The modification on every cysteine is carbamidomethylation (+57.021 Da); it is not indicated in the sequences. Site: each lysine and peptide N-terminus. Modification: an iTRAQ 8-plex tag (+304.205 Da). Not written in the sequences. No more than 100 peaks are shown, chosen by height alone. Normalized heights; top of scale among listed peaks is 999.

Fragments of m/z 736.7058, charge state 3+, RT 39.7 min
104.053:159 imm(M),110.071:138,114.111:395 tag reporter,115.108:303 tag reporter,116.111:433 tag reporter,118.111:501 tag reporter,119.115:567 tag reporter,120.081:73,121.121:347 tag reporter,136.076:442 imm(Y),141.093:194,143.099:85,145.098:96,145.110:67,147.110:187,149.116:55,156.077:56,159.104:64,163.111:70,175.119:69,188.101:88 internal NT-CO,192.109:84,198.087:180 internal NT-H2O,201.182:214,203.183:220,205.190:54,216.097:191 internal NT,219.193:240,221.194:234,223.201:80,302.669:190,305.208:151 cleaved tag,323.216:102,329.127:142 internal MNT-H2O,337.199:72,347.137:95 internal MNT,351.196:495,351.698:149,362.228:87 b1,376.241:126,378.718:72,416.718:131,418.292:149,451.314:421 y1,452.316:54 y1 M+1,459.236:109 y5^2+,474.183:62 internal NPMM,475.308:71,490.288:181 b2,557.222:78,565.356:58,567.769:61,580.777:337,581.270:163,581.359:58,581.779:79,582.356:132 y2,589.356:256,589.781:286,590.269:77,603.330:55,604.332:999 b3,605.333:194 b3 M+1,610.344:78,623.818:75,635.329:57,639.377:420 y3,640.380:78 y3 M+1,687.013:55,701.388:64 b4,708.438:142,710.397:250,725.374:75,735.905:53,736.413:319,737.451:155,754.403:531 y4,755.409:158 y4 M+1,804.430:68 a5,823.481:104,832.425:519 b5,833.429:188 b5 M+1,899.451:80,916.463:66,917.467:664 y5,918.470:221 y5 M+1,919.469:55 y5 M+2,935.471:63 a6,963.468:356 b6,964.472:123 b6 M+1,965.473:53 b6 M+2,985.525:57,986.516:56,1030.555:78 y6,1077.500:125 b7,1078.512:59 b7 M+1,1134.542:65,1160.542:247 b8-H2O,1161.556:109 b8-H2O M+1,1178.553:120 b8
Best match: GQNPMMNTIYN(deam)GMK (prob. 0.99)
Formula: C80[13C]14H154N24[15N]2O28S3
Monoisotopic mass: 2207.0998 Da
Explained intensity: 60%
Backbone bonds with an ion: 13 of 13
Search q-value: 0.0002
Stretches of unproven order: none

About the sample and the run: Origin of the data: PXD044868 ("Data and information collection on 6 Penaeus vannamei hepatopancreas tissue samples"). This one is from Penaeus vannamei. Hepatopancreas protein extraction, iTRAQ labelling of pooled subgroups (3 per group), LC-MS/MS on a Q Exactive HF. Proteolysis: trypsin. Data acquired on Q Exactive HF.